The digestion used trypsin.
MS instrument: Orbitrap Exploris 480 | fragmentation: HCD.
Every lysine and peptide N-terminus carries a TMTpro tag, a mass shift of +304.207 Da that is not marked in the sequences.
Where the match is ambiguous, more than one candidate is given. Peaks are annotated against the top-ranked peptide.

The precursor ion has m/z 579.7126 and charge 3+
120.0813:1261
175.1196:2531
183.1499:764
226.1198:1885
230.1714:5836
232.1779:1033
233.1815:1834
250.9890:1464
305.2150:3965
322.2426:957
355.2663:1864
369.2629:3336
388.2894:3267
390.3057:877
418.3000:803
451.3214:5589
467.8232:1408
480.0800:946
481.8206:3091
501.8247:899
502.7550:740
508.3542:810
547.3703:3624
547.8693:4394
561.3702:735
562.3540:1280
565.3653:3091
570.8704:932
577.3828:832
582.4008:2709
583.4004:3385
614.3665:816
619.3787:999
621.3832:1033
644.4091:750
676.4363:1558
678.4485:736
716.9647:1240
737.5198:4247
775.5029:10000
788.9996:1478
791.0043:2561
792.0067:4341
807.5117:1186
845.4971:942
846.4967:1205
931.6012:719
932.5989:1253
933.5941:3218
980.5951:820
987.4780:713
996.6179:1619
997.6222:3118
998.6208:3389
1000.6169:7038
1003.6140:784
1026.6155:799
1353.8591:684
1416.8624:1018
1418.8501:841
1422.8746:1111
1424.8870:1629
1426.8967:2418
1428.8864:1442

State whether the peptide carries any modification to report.
No modification to report.

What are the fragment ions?
ion	m/z
whole tag	305.2150
b(1)^2	369.2629
y(1)	451.3214
b(3)^2	481.8206
y(2)	565.3653
y(3)	678.4485
b(1)	737.5198
y(4)	775.5029
y(6)	1000.6169

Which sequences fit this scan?
KPQPLNK, probability 0.95

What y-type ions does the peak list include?
y1, y2, y3, y4 and y6.